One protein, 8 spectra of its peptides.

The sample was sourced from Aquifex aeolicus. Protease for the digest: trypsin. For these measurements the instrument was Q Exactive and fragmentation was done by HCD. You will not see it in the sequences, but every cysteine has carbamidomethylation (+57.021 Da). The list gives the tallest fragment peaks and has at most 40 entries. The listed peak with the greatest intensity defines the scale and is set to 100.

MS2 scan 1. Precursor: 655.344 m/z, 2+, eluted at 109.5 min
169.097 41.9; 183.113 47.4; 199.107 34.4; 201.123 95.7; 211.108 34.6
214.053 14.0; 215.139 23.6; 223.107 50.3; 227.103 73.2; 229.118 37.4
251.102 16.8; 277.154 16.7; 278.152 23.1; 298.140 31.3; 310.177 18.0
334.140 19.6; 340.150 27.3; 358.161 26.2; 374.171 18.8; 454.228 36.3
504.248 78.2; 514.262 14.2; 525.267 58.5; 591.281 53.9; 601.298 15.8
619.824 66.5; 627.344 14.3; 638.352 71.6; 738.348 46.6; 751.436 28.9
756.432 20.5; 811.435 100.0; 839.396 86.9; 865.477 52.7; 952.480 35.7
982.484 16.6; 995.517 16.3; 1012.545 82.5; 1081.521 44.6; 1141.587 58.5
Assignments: y2 310.177, y4 454.228, y5 525.267, y6 638.352, y7 751.436, y8 865.477, y9 1012.545, y10 1141.587, y11++ 619.824, b2 169.097, b3 298.140, y9-NH3 995.517, internal PEF 374.171, internal EFNI 504.248, internal PEFNI 601.298
ID: APEFNIIAGSYK
ID confidence: 99%

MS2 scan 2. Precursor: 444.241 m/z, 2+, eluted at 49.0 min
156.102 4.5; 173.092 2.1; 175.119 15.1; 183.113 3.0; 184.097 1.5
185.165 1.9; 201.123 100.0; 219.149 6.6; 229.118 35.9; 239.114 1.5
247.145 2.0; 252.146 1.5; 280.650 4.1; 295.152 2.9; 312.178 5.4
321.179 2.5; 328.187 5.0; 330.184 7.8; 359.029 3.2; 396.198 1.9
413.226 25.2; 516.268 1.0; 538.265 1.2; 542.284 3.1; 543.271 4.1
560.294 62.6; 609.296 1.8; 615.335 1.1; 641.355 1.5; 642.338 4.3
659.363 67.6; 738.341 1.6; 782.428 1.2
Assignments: y1 175.119, y2 312.178, y3 413.226, y4 560.294, y4++ 280.650, y5 659.363, y5++ 330.184, b2 229.118, b3 328.187, y2-NH3 295.152, y3-NH3 396.198, y4-H2O 542.284, y4-NH3 543.271, y5-H2O 641.355, y5-NH3 642.338, y5-H2O++ 321.179, a2 201.123, internal VF-CO 219.149, internal TH 239.114, internal VF 247.145
ID: DIVFTHR
ID confidence: 99%

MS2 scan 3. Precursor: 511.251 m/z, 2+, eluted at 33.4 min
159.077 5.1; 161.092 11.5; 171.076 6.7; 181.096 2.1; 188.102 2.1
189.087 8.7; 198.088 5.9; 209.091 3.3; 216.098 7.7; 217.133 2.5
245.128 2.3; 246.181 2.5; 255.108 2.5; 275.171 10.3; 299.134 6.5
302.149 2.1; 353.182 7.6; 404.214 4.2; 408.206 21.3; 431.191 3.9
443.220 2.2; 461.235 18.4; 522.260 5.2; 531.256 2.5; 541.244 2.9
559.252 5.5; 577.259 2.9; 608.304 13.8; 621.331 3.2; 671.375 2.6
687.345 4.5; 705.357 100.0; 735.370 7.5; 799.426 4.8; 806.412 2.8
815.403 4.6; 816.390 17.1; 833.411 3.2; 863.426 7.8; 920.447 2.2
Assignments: y3 275.171, y4 404.214, y5 461.235, y6 608.304, y7 705.357, y7++ 353.182, y8 833.411, y9 920.447, b2 189.087, y5-H2O 443.220, y7-H2O 687.345, y8-H2O 815.403, y8-NH3 816.390, y8-H2O++ 408.206, b2-H2O 171.076, b3-H2O 299.134, a2 161.092, internal SQ-CO 188.102, internal SQ-H2O 198.088, internal SQ 216.098, internal PF-CO 217.133, internal PF 245.128, internal PFG 302.149, internal PFGE 431.191, internal PFGEGA 559.252
ID: TSQPFGEGAK
ID confidence: 99%

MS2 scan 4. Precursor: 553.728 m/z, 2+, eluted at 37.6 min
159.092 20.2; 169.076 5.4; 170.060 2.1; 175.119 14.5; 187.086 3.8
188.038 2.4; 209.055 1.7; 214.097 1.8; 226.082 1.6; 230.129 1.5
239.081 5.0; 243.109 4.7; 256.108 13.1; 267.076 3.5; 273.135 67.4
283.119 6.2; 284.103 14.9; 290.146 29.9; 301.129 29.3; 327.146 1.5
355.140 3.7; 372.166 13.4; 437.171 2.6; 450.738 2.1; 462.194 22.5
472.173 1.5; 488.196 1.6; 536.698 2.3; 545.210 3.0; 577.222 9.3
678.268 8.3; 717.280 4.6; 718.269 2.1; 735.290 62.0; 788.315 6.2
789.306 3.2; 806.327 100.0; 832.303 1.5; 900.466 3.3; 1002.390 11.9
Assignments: y1 175.119, y2 290.146, y4 462.194, y5 577.222, y6 678.268, y7 735.290, y8 806.327, b2 301.129, b3 372.166, y7-H2O 717.280, y7-NH3 718.269, y8-H2O 788.315, y8-NH3 789.306, y9-NH3++ 488.196, b2-H2O 283.119, b2-NH3 284.103, b3-NH3 355.140, a2 273.135, precursor-NH3++ 545.210, immonium W 159.092
ID: NWAGTDGDDR
ID confidence: 99%

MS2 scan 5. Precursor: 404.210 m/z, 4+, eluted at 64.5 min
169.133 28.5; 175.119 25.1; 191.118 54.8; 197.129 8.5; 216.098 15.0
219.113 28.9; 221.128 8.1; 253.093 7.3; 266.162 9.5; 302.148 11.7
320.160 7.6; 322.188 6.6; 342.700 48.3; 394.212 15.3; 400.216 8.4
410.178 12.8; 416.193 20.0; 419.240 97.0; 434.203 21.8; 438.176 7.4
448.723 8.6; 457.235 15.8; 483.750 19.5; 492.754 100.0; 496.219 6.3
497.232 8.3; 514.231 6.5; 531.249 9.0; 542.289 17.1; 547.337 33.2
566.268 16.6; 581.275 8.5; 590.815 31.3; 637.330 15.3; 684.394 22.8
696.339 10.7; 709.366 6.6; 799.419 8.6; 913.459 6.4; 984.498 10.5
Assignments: y1 175.119, y2 322.188, y3 419.240, y4 547.337, y5 684.394, y5++ 342.700, y6 799.419, y6++ 400.216, y7 913.459, y7++ 457.235, y8 984.498, y8++ 492.754, y9++ 542.289, y10++ 590.815, y10+++ 394.212, b2 219.113, b3 320.160, b4 434.203, y7-NH3++ 448.723, y8-H2O++ 483.750, b3-H2O 302.148, b4-H2O 416.193, b5-NH3 514.231, a2 191.118, internal PV-CO 169.133, internal PV 197.129, internal TN 216.098, internal DH 253.093, internal HK 266.162, internal ANDH 438.176, internal PVAND 497.232
ID: AFTNPVANDHKPFR
ID confidence: 99%

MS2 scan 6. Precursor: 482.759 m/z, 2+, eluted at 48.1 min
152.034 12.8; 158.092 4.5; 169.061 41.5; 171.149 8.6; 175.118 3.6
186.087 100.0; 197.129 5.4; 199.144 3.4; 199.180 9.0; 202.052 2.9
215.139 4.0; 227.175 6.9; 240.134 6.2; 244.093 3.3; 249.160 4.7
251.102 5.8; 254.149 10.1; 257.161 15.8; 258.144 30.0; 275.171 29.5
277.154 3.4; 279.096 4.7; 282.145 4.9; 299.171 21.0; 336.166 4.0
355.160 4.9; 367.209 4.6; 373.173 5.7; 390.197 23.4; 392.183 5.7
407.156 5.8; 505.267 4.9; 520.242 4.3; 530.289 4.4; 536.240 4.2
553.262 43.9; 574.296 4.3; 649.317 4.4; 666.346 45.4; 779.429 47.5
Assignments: y2 275.171, y3 390.197, y4 553.262, y5 666.346, y6 779.429, b2 186.087, b3 299.171, y2-H2O 257.161, y2-NH3 258.144, y3-NH3 373.173, y4-NH3 536.240, y5-NH3 649.317, b2-NH3 169.061, b3-NH3 282.145, a2 158.092, internal LL-CO 199.180, internal LL 227.175, internal DQ 244.093, internal LY-CO 249.160, internal YD-CO 251.102, internal LY 277.154, internal YD 279.096, internal LYD 392.183, internal YDQ 407.156, internal LLYD 505.267, internal LYDQ 520.242
ID: GQLLYDQK
ID confidence: 99%

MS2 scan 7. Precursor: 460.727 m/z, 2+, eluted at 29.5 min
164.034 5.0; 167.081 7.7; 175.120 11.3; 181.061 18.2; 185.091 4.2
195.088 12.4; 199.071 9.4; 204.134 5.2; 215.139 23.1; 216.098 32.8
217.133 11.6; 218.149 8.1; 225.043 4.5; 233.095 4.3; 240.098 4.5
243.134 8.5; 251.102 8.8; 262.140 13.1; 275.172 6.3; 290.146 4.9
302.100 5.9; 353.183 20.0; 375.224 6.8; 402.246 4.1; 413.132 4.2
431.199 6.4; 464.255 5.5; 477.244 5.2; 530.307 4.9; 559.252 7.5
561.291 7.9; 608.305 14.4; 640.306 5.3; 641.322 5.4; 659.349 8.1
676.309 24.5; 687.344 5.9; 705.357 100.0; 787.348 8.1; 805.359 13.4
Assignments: y2 218.149, y3 275.172, y6 608.305, y7 705.357, y7++ 353.183, b2 216.098, y7-H2O 687.344, b2-NH3 199.071, internal PFGEGA 559.252
ID: SQPFGEGAK
ID confidence: 98%

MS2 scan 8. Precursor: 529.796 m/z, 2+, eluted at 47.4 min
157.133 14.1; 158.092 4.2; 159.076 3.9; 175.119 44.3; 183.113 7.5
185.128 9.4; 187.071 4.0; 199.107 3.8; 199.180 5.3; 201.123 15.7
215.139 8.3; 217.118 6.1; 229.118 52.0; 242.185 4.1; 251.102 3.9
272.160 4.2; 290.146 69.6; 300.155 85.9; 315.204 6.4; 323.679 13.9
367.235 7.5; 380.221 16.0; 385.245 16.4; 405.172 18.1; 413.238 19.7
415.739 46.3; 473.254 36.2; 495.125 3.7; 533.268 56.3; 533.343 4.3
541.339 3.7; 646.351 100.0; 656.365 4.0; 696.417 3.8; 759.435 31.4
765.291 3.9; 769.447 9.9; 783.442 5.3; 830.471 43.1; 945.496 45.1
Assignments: y1 175.119, y2 290.146, y3 405.172, y4 533.268, y5 646.351, y5++ 323.679, y6 759.435, y6++ 380.221, y7 830.471, y7++ 415.739, y8 945.496, y8++ 473.254, b2 229.118, b3 300.155, b4 413.238, b7 769.447, y1-NH3 158.092, a2 201.123, a3 272.160, a4 385.245, internal AI-CO 157.133, internal DA-CO 159.076, internal AI 185.128, internal DA 187.071, internal IK 242.185
ID: IDAIIKDDR
ID confidence: 99%

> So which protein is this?
Porin (aq_1862, O67714).

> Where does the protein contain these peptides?
IDAIIKDDR (42-50), DIVFTHR (61-67), APEFNIIAGSYK (110-121), AFTNPVANDHKPFR (153-166), TSQPFGEGAK (246-255), SQPFGEGAK (247-255), NWAGTDGDDR (286-295), GQLLYDQK (302-309).

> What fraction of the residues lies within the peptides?
Out of 385 residues, 70; that is 18%.